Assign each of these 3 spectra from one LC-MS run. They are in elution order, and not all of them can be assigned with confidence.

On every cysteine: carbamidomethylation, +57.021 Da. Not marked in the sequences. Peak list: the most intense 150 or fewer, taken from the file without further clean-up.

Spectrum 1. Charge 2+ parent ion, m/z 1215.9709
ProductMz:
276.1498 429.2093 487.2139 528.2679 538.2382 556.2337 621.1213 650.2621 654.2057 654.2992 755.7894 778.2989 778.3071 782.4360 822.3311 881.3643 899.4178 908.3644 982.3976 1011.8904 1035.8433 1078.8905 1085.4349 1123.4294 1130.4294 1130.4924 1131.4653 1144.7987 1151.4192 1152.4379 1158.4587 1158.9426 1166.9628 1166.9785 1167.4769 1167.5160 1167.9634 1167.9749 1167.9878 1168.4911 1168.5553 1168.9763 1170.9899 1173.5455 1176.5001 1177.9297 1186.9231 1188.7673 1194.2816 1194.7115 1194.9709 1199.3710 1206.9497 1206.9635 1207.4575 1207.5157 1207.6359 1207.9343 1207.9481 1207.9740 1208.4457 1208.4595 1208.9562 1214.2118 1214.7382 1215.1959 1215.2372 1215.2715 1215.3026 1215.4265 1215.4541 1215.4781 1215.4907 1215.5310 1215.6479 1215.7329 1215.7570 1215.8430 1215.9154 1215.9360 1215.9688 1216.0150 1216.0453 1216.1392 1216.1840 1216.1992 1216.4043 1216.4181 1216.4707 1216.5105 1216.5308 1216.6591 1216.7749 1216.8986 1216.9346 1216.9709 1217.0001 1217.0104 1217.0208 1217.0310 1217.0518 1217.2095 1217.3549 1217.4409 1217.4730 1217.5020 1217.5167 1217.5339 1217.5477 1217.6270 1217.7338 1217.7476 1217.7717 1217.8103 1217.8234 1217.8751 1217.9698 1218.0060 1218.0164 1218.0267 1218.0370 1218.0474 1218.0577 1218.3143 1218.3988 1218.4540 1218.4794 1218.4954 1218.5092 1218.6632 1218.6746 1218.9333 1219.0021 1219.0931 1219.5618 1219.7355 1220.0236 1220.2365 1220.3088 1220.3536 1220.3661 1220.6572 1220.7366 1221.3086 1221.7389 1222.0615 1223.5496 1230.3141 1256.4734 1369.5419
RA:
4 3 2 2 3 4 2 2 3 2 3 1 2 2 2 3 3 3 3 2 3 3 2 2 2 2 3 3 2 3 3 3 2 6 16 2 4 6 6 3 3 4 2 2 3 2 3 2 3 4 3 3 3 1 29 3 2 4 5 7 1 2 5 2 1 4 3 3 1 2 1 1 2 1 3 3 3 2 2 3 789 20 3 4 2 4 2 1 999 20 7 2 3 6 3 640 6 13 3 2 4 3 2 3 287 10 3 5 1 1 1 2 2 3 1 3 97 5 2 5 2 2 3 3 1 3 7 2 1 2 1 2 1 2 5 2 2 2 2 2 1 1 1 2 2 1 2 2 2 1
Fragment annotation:
778.3071 y6
1151.4192 y9
1130.4294 y19++
1158.9426 y20++
487.2139 b5
654.2057 b6
556.2337 b6-H3PO4
1166.9785 precursor-H3PO4++
1206.9635 precursor-H2O++
1207.4575 precursor-NH3++
1215.9688 precursor++
429.2093 GKQD internal
1167.4769 precursor-H3PO4++ isotope
1167.9749 precursor-H3PO4++ 2nd isotope
Shortlist:
1. NGSLDS(ph)PGKQDTEEDEEEDEK | very likely
Modified residues: phosphorylation on S6
Calculated mass: 2429.9231 Da
Error: +1.7 ppm
Backbone bonds with an ion: 6 of 20
Organism: Homo sapiens
Order taken from the database: S3-D5, P7-T12, E13-D15, E16-K21

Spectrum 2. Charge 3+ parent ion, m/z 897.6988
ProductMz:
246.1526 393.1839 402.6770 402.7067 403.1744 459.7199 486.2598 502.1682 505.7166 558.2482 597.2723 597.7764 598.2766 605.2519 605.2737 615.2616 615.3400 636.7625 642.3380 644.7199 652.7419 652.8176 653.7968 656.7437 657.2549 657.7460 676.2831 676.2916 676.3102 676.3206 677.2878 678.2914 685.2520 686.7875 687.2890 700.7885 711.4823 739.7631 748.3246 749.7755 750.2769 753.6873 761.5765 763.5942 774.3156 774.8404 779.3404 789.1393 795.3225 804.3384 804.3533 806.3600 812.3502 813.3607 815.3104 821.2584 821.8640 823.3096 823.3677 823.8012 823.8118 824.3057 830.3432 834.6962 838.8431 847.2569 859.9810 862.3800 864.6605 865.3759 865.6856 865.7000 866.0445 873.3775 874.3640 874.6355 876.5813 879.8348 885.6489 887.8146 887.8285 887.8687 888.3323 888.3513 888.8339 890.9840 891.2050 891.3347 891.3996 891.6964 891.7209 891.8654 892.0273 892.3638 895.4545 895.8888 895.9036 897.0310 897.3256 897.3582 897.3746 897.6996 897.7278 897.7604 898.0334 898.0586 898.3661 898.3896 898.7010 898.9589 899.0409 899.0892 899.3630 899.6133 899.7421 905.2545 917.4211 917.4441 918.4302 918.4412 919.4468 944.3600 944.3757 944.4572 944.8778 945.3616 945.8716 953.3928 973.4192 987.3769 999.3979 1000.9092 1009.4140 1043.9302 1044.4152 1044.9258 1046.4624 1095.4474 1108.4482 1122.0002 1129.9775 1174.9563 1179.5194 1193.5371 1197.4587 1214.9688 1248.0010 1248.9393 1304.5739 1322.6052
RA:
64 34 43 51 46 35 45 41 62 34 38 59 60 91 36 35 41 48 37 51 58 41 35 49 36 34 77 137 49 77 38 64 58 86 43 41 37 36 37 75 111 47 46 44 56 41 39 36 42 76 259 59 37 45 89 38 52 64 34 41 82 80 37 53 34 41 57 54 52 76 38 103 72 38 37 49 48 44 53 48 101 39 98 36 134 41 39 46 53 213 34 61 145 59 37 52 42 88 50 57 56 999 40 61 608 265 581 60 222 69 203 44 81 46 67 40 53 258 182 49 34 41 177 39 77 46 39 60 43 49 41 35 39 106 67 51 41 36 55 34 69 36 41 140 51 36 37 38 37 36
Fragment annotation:
246.1526 y2
605.2519 y5
676.2916 y6
804.3533 y7
402.6770 y7++
917.4211 y8
1046.4624 y9
1193.5371 y10
597.2723 y10++
1322.6052 y11
812.3502 y14++
642.3380 b7
1197.4587 b12
656.7437 b13++
685.2520 b14++
749.7755 b15++
823.3096 b16++
887.8285 b17++
944.3757 b18++
1043.9302 b20++
1108.4482 b21++
1304.5739 y11-H2O
700.7885 b15-H3PO4++
774.3156 b16-H3PO4++
838.8431 b17-H3PO4++
999.3979 b19-H2O++
1214.9688 b23-NH3++
891.6964 precursor-H2O+++
897.6996 precursor+++
750.2769 b15++ isotope
823.8118 b16++ isotope
888.3323 b17++ isotope
888.8339 b17++ 2nd isotope
892.0273 precursor-H2O+++ isotope
892.3638 precursor-H2O+++ 2nd isotope
898.0334 precursor+++ isotope
898.3661 precursor+++ 2nd isotope
898.7010 precursor+++ 3rd isotope
944.8778 b18++ isotope
Shortlist:
1. GAASQARGS(ph)DSEDGEFEIQAEDDAR | toss-up
2. GAAS(ph)QARGSDSEDGEFEIQAEDDAR | long shot
3. GAASQARGSDS(ph)EDGEFEIQAEDDAR | long shot
Organism: Homo sapiens

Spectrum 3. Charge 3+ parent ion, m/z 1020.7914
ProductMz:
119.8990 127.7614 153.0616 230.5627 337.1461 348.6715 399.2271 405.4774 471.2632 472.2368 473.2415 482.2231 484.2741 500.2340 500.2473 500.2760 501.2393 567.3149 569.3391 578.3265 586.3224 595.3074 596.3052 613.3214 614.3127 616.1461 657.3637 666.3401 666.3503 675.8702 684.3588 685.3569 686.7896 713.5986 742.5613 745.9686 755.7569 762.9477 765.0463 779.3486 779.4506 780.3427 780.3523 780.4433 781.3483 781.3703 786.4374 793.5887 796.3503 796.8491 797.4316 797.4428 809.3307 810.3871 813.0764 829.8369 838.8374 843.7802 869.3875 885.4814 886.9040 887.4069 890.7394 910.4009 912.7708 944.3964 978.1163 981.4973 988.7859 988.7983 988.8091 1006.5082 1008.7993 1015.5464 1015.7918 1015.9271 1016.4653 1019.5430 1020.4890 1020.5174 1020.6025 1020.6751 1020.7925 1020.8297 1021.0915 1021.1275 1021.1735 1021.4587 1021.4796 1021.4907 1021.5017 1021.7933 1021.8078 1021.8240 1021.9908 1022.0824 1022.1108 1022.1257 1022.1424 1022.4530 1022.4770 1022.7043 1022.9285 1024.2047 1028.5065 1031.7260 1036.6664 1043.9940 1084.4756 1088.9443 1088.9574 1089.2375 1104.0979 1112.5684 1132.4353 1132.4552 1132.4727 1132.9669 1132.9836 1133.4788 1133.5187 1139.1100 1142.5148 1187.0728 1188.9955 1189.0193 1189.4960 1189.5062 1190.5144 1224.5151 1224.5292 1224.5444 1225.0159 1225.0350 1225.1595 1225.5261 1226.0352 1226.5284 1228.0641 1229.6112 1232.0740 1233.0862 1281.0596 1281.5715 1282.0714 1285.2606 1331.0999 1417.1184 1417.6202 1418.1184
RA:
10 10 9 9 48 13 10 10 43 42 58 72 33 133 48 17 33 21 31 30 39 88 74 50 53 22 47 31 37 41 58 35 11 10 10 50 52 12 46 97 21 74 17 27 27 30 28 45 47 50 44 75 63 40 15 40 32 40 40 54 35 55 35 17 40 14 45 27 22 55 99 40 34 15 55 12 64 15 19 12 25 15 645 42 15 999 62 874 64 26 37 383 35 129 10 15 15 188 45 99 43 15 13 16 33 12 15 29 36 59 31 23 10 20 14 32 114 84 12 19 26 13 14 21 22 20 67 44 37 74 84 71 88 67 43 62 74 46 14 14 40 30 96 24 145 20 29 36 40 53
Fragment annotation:
779.3486 y7
1088.9443 y20++
1132.4727 y21++
1188.9955 y22++
1224.5292 y23++
1281.0596 y24++
500.2340 b5
613.3214 b6
684.3588 b7
797.4428 b8
1112.5684 b11
1022.9285 y19-NH3++
1232.0740 y24-H3PO4++
482.2231 b5-H2O
595.3074 b6-H2O
666.3503 b7-H2O
981.4973 b10-H2O
1224.5444 b24-H3PO4++
1020.7925 precursor+++
399.2271 DVIA internal
501.2393 b5 isotope
685.3569 b7 isotope
780.3523 y7 isotope
1021.1275 precursor+++ isotope
1021.4587 precursor+++ 2nd isotope
1132.9669 y21++ isotope
1132.9836 y21++ isotope
1133.4788 y21++ 2nd isotope
1189.5062 y22++ isotope
1225.0350 y23++ isotope
1225.5261 y23++ 2nd isotope
1226.0352 y23++ 3rd isotope
1281.5715 y24++ isotope
Shortlist:
1. EVGDVIALSDITSSGAADRS(ph)QEPS(ph)PVGSR | toss-up
2. EVGDVIALSDITS(ph)SGAADRSQEPS(ph)PVGSR | long shot
3. EVGDVIALSDITSS(ph)GAADRSQEPS(ph)PVGSR | long shot
4. EVGDVIALSDITSSGAADRS(ph)QEPSPVGS(ph)R | long shot

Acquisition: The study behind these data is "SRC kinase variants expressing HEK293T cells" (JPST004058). The sample material stems from Homo sapiens. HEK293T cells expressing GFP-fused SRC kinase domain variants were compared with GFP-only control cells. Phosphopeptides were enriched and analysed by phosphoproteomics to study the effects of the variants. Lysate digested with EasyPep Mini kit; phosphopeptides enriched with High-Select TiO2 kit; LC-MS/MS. The sample: strain: HEK293T; material: cell lysate; extract: TiO2 phosphopeptide enrichment; genotype: GFP only (control). The proteins were cleaved with trypsin.